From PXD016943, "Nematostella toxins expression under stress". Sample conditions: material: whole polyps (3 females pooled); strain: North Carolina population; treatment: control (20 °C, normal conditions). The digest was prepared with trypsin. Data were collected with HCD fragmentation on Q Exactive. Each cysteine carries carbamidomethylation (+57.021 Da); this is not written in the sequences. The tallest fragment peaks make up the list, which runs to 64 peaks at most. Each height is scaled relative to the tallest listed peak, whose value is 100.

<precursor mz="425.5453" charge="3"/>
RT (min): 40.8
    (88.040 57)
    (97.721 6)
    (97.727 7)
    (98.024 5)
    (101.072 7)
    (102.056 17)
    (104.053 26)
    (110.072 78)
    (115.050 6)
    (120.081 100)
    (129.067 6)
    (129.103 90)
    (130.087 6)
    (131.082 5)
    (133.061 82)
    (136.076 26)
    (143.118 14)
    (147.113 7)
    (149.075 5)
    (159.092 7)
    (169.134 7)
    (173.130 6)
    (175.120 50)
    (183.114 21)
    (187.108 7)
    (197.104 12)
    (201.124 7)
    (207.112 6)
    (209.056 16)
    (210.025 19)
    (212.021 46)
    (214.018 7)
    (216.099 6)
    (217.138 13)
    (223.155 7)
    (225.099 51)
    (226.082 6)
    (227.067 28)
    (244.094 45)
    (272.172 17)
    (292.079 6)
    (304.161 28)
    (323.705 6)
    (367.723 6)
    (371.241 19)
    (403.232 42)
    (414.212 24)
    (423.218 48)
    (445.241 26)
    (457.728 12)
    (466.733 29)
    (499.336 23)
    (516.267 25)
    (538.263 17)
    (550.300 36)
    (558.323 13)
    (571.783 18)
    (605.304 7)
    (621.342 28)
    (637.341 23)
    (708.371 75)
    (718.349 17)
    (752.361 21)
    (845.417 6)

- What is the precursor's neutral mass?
  First m/z − 1.00728, then × 3: 1273.614 Da.

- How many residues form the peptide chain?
  11 residues in total.

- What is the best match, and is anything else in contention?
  {"DQVSHSAFVER": "near certain, 99%"}

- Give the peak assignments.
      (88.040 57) a1
    (97.721 6) n/a
    (97.727 7) n/a
    (98.024 5) n/a
    (101.072 7) immonium Q
    (102.056 17) immonium E
    (104.053 26) n/a
    (110.072 78) immonium H
    (115.050 6) n/a
    (120.081 100) immonium F
    (129.067 6) n/a
    (129.103 90) n/a
    (130.087 6) n/a
    (131.082 5) n/a
    (133.061 82) n/a
    (136.076 26) n/a
    (143.118 14) n/a
    (147.113 7) n/a
    (149.075 5) n/a
    (159.092 7) n/a
    (169.134 7) n/a
    (173.130 6) n/a
    (175.120 50) y1
    (183.114 21) n/a
    (187.108 7) internal VS
    (197.104 12) internal SH-CO
    (201.124 7) n/a
    (207.112 6) n/a
    (209.056 16) n/a
    (210.025 19) n/a
    (212.021 46) n/a
    (214.018 7) n/a
    (216.099 6) a2
    (217.138 13) n/a
    (223.155 7) n/a
    (225.099 51) internal SH
    (226.082 6) b2-H2O
    (227.067 28) b2-NH3
    (244.094 45) b2
    (272.172 17) n/a
    (292.079 6) n/a
    (304.161 28) y2
    (323.705 6) n/a
    (367.723 6) n/a
    (371.241 19) n/a
    (403.232 42) y3
    (414.212 24) y7-H2O(2+)
    (423.218 48) y7(2+)
    (445.241 26) n/a
    (457.728 12) y8-H2O(2+)
    (466.733 29) y8(2+)
    (499.336 23) n/a
    (516.267 25) y9(2+)
    (538.263 17) n/a
    (550.300 36) y4
    (558.323 13) n/a
    (571.783 18) y10-NH3(2+)
    (605.304 7) n/a
    (621.342 28) y5
    (637.341 23) n/a
    (708.371 75) y6
    (718.349 17) n/a
    (752.361 21) n/a
    (845.417 6) n/a